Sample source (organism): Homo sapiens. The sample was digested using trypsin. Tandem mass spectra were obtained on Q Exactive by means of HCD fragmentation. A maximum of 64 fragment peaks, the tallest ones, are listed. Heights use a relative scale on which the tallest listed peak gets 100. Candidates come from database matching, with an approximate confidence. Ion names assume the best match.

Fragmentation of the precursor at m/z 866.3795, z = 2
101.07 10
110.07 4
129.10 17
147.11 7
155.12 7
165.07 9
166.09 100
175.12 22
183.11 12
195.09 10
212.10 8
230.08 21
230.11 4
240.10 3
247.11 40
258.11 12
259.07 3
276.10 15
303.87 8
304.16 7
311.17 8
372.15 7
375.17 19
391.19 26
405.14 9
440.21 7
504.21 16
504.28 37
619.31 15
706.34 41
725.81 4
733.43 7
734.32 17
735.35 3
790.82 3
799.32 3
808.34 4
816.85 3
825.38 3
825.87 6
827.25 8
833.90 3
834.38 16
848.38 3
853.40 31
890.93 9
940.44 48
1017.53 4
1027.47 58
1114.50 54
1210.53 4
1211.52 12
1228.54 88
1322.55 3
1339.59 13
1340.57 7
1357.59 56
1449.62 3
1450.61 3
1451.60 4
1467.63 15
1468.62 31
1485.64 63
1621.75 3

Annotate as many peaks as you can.
101.07 [Q immonium] | 175.12 [y_1] | 183.11 [b_2-CH4SO] | 230.11 [internal-QE-CO] | 240.10 [internal-QE-H2O] | 247.11 [b_2] | 258.11 [internal-QE] | 276.10 [internal-M(ox)Q] | 304.16 [y_2] | 311.17 [b_3-CH4SO] | 372.15 [internal-QEN] | 375.17 [b_3] | 391.19 [y_3] | 405.14 [internal-M(ox)QE] | 440.21 [b_4-CH4SO] | 504.21 [b_4] | 504.28 [y_4] | 619.31 [y_5] | 706.34 [y_6] | 734.32 [y_13-H2O²⁺] | 808.34 [y_14-NH3²⁺] | 816.85 [y_14²⁺] | 834.38 [parent-CH4SO²⁺] | 853.40 [y_7] | 940.44 [y_8] | 1027.47 [y_9] | 1114.50 [y_10] | 1210.53 [y_11-H2O] | 1211.52 [y_11-NH3] | 1228.54 [y_11] | 1339.59 [y_12-H2O] | 1340.57 [y_12-NH3] | 1357.59 [y_12] | 1467.63 [y_13-H2O] | 1468.62 [y_13-NH3] | 1485.64 [y_13]

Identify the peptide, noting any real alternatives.
VM(ox)QENSSSFSDLSER (99%)

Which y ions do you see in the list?
y1, y2, y3, y4, y5, y6, y7, y8, y9, y10, y11, y12, y13 and y14.